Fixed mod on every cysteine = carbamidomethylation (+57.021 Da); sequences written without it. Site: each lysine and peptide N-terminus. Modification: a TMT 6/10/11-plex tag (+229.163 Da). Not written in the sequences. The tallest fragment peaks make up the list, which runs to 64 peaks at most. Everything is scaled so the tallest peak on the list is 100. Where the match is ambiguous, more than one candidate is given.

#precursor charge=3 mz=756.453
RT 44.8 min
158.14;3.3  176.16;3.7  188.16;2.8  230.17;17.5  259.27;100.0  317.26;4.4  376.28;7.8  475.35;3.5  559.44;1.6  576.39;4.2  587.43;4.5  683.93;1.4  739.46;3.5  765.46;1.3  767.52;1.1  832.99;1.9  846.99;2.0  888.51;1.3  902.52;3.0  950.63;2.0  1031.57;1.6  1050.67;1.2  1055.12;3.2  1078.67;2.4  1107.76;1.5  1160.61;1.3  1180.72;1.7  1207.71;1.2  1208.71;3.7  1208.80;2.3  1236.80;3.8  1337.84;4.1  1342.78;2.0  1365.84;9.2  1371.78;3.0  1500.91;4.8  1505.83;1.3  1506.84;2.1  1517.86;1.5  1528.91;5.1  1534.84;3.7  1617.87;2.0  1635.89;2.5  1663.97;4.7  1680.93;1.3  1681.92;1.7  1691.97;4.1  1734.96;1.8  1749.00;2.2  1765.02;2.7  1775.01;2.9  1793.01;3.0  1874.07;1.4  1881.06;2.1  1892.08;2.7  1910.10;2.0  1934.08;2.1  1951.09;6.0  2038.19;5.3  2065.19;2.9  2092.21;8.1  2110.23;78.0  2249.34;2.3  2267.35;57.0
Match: KYKEEYYTVK [0.99]
Elemental formula: C96[13C]16H175N17[15N]4O27 | Share of listed intensity explained: 38% | Bond coverage: 9 of 9 | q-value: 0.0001 | Protein's organism: Bacillus subtilis | Observed mass: 2266.337 Da | Order not fixed by the main ion series: none
Peaks accounted for:
158.14;3.3[?]  176.16;3.7[?]  188.16;2.8[?]  230.17;17.5[tag ion]  259.27;100.0[?]  317.26;4.4[?]  376.28;7.8[y1]  475.35;3.5[y2]  559.44;1.6[a1]  576.39;4.2[y3]  587.43;4.5[b1]  683.93;1.4[?]  739.46;3.5[y4]  765.46;1.3[?]  767.52;1.1[?]  832.99;1.9[?]  846.99;2.0[?]  888.51;1.3[?]  902.52;3.0[y5]  950.63;2.0[?]  1031.57;1.6[y6]  1050.67;1.2[?]  1055.12;3.2[?]  1078.67;2.4[?]  1107.76;1.5[b3]  1160.61;1.3[y7]  1180.72;1.7[?]  1207.71;1.2[?]  1208.71;3.7[?]  1208.80;2.3[a4]  1236.80;3.8[b4]  1337.84;4.1[a5]  1342.78;2.0[?]  1365.84;9.2[b5]  1371.78;3.0[?]  1500.91;4.8[a6]  1505.83;1.3[?]  1506.84;2.1[?]  1517.86;1.5[y8]  1528.91;5.1[b6]  1534.84;3.7[?]  1617.87;2.0[?]  1635.89;2.5[?]  1663.97;4.7[a7]  1680.93;1.3[y9]  1681.92;1.7[y9 isotope]  1691.97;4.1[b7]  1734.96;1.8[?]  1749.00;2.2[?]  1765.02;2.7[a8]  1775.01;2.9[b8-H2O]  1793.01;3.0[b8]  1874.07;1.4[b9-H2O]  1881.06;2.1[?]  1892.08;2.7[b9]  1910.10;2.0[?]  1934.08;2.1[?]  1951.09;6.0[?]  2038.19;5.3[?]  2065.19;2.9[?]  2092.21;8.1[?]  2110.23;78.0[?]  2249.34;2.3[?]  2267.35;57.0[precursor]

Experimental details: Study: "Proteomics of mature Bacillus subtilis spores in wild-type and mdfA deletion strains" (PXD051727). Sample species: Bacillus subtilis PY79. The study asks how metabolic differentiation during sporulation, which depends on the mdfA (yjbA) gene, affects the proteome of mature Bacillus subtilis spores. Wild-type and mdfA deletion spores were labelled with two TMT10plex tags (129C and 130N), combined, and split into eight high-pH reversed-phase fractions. Experimental condition: strain: PY79; material: mature spores; extract: high pH reversed-phase peptide fraction; fraction: 6. For digestion, trypsin was used. The data come from Orbitrap Fusion.